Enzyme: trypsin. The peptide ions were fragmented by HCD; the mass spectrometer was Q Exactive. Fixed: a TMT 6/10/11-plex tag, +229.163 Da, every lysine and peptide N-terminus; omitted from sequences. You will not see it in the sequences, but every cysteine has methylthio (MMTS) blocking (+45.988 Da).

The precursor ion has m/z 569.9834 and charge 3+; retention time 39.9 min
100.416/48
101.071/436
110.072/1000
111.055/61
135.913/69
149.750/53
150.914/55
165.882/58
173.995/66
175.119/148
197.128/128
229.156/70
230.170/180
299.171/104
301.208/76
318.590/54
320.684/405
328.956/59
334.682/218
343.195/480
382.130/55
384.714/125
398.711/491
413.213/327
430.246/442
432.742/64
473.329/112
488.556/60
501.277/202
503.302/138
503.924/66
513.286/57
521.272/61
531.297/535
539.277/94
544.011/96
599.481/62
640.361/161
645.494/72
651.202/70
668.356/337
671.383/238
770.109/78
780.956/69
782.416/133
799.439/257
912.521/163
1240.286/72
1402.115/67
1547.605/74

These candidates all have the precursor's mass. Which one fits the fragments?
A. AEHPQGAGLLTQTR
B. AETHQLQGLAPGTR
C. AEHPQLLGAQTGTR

AETHQLQGLAPGTR, listed as B. b and y ions matched to peaks: 3 for A, 11 for B and 3 for C.

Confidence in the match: 99%
Marked peaks: 101.071 [imm. Q], 110.072 [imm. H], 175.119 [y1], 230.170 [cleaved tag], 299.171 [y6-NH3++], 301.208 [b1], 334.682 [b4++], 398.711 [b5++], 413.213 [y4-NH3], 430.246 [b2], 501.277 [y5], 503.302 [a3], 513.286 [b3-H2O], 531.297 [b3], 539.277 [b8-NH3++], 640.361 [a4], 668.356 [b4], 671.383 [y7], 782.416 [y8-NH3], 799.439 [y8], 912.521 [y9]